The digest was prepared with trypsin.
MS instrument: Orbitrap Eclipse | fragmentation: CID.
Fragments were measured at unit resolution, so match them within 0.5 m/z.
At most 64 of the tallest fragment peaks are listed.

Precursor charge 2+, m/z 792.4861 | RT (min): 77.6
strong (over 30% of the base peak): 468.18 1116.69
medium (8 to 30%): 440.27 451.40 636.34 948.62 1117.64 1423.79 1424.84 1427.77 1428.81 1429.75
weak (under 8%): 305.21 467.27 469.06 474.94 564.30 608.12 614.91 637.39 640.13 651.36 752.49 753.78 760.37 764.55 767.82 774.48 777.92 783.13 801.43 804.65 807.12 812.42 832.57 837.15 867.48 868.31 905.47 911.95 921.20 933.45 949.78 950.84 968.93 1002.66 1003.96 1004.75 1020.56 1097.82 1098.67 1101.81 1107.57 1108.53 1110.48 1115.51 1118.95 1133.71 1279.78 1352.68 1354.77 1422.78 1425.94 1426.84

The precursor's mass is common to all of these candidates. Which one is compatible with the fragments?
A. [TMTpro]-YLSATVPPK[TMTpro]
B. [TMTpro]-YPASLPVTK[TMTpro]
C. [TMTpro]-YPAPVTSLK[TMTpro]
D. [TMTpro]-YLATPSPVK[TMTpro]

The answer is [TMTpro]-YPAPVTSLK[TMTpro], option C. Matching b and y ions: 5 for A, 9 for B, 13 for C and 7 for D.

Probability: 99%
Fragment assignments: 440.27 a(1), 451.40 y(1), 468.18 b(1), 469.06 b(1) 13C, 564.30 y(2), 636.34 b(3), 637.39 b(3) 13C, 651.36 y(3), 752.49 y(4), 832.57 b(5), 905.47 a(6), 933.45 b(6), 948.62 y(6), 949.78 y(6) 13C, 1020.56 b(7), 1115.51 b(8)-18, 1116.69 y(8), 1117.64 y(8) 13C, 1133.71 b(8)